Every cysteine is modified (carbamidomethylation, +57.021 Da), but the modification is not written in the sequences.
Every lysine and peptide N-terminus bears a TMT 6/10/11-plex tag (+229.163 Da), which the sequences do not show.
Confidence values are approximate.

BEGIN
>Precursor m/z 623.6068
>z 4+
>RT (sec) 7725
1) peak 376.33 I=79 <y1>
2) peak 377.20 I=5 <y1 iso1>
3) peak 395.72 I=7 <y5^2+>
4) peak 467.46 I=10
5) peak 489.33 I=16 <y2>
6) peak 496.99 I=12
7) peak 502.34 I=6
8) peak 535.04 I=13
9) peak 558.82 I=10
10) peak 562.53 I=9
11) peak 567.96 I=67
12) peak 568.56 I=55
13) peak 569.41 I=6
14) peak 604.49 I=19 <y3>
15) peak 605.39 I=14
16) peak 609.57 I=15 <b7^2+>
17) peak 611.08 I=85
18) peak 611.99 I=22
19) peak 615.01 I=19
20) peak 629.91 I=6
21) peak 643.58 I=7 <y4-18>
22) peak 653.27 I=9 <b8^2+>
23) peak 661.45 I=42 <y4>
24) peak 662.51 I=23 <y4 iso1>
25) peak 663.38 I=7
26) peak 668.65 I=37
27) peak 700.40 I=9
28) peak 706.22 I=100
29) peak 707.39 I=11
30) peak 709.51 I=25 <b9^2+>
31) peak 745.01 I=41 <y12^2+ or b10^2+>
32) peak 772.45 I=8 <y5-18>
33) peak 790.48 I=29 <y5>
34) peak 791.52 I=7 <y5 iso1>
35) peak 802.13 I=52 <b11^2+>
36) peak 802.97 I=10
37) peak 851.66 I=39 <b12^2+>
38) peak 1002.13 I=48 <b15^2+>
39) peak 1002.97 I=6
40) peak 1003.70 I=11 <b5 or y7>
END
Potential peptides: {"MKGEVDVSLANVEGDLK": "confident, 99%"}
Modifications: only the fixed ones
Calculated monoisotopic mass: 2490.3972 Da
Precursor mass error: +0.4 ppm
Bonds covered: 9 of 16
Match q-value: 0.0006
From protein: Neuroblast differentiation-associated protein AHNAK (AHNAK, Q09666)
Taxon: Homo sapiens

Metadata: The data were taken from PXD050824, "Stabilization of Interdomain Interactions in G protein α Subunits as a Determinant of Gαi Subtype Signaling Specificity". Species: Homo sapiens. Protease for the digest: trypsin. Mass spectrometer Orbitrap Fusion, fragmentation CID. Fragment m/z values are accurate only to about 0.5.